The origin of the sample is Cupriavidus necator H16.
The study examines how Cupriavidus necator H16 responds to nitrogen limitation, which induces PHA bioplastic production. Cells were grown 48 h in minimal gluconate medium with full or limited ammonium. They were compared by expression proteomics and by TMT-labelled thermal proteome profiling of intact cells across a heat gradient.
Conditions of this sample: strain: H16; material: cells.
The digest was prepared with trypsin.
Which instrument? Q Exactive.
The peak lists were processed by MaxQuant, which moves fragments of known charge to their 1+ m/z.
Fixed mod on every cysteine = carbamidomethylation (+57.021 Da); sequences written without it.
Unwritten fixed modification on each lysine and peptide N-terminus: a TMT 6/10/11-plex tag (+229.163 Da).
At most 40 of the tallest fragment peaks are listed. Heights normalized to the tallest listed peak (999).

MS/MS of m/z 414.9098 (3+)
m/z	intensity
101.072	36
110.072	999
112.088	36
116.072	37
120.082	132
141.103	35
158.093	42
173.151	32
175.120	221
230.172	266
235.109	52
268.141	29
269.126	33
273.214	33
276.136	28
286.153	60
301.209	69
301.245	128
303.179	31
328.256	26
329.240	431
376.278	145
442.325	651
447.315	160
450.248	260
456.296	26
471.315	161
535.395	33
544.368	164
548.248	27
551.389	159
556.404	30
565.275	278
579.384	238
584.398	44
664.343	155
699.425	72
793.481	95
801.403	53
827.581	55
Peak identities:
175.120  y1 +R
303.179  y2 +Q
450.248  y3 +F
565.275  y4 +D
664.343  y5 +V
801.403  y6 +H
329.240  b1 +V
442.325  b2 +L
579.384  b3 +H
793.481  b5 +VD
158.093  y1-NH3
286.153  y2-NH3
548.248  y4-NH3
301.245  a1
551.389  a3
276.136  int. FQ
101.072  imm(Q)
110.072  imm(H)
112.088  imm(R-NH3)
120.082  imm(F)
230.172  cleaved tag
Candidate sequences:
1. VLHVDFQR | 0.99
Formula: C54[13C]4H92N15[15N]O14 | Calculated monoisotopic mass: 1241.7083 Da | Error: -0.6 ppm | Matched intensity: 78% | From protein: Large ribosomal subunit protein bL25 (rplY, Q0KEP9) | Protein positions: 85-92 | Neutral mass: 1241.708 Da